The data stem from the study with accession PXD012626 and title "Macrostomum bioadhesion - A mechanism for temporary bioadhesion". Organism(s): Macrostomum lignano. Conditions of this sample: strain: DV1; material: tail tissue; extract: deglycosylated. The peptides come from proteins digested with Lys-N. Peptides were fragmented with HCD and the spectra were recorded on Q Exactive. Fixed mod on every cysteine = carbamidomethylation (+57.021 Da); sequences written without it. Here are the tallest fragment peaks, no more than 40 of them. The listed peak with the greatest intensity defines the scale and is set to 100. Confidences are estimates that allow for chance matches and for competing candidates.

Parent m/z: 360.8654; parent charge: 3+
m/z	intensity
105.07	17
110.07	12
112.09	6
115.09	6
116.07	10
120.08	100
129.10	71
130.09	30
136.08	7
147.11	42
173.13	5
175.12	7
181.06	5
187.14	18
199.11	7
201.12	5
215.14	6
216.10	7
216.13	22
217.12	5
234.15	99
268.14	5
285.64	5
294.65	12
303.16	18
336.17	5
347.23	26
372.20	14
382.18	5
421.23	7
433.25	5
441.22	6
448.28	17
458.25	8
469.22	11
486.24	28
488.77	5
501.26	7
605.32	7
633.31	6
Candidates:
1) SQRNFTISK 0.99
Modifications: none
Molecular formula: C46H77N15O15
Error: +1.9 ppm
Explained intensity: 79%
Peptide ends: one end was not made by the enzyme
Labelled peaks:
105.07	17	?
110.07	12	?
112.09	6	Imm-R-NH3
115.09	6	?
116.07	10	?
120.08	100	Imm-F
129.10	71	y1-H2O
130.09	30	y1-NH3
136.08	7	?
147.11	42	y1
173.13	5	int. IS-CO
175.12	7	?
181.06	5	?
187.14	18	int. TI-CO
199.11	7	?
201.12	5	int. IS
215.14	6	int. TI
216.10	7	b2
216.13	22	y2-H2O
217.12	5	y2-NH3
234.15	99	y2
268.14	5	?
285.64	5	?
294.65	12	?
303.16	18	?
336.17	5	?
347.23	26	y3
372.20	14	b3
382.18	5	?
421.23	7	?
433.25	5	y7^2+
441.22	6	?
448.28	17	y4
458.25	8	a4
469.22	11	b4-NH3
486.24	28	b4
488.77	5	y8-NH3^2+
501.26	7	?
605.32	7	a5
633.31	6	b5